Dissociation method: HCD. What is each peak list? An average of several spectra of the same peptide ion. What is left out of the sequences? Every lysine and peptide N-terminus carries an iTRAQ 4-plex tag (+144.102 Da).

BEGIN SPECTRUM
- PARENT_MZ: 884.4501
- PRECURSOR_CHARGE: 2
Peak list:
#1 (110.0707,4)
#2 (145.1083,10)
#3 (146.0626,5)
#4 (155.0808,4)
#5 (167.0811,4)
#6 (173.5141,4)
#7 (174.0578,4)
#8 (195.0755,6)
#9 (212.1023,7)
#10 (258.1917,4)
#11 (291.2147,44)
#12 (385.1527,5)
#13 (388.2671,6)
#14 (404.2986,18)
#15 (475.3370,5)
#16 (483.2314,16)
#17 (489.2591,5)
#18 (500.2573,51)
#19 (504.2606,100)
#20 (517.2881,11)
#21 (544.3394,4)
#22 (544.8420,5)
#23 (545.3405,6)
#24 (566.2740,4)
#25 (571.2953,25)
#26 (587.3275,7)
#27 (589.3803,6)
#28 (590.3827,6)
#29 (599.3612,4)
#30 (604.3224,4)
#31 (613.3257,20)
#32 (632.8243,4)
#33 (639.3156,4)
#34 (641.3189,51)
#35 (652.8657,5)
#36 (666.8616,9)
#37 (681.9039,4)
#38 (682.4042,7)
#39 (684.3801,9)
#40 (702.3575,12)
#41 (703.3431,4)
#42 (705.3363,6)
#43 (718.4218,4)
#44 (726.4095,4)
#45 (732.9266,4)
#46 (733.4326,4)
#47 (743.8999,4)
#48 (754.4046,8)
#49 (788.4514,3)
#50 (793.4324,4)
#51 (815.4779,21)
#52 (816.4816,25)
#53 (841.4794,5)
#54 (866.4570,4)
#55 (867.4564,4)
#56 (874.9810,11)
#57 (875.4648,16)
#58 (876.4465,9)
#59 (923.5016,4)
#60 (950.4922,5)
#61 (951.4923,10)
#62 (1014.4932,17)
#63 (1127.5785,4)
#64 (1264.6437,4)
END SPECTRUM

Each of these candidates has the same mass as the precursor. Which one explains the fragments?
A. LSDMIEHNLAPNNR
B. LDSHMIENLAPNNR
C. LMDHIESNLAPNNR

Candidate C.

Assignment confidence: almost certain
Fragment matches: H immonium = 110.0707, intact tag = 145.1083, int. PN = 212.1023, b1+ = 258.1917, y4-NH3+ = 483.2314, y4+ = 500.2573, b3+ = 504.2606, y5+ = 571.2953, a4+ = 613.3257, y11++ = 632.8243, b4+ = 641.3189, y6+ = 684.3801, a5+ = 726.4095, b5+ = 754.4046, y9+ = 1014.4932, y10+ = 1127.5785, y11+ = 1264.6437